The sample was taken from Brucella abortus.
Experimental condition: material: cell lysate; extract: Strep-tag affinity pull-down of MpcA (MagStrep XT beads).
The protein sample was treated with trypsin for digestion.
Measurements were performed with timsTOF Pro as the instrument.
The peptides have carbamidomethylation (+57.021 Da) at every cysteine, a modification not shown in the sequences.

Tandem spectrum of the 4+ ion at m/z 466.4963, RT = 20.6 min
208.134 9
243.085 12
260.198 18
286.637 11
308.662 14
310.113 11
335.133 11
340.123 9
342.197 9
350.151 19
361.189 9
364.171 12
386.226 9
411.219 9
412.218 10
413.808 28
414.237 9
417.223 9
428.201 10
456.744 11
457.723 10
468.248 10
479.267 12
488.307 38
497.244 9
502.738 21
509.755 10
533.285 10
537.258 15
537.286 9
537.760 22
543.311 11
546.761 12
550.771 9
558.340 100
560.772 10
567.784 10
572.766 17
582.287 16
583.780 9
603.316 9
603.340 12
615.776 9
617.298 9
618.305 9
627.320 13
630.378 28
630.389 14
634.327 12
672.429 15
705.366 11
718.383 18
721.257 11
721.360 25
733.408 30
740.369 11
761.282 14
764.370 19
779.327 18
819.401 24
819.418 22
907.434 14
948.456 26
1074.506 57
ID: SPKPSHSPEGSAAAADILK [good, 90%]
Bond coverage: 6 of 18
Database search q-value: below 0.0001
Stretches of unproven order: S1-H6, P8-G10, S11-A13, D16-I17, L18-K19
Peak assignments: 260.198 -> y2, 488.307 -> y4, 630.378 -> y6, 634.327 -> b6, 721.360 -> b7, 361.189 -> b7(2+), 502.738 -> b10(2+), 617.298 -> b13(2+), 479.267 -> b5-18, 308.662 -> b6-18(2+), 1074.506 -> b11-17, 537.258 -> b11-18(2+), 572.766 -> b12-18(2+)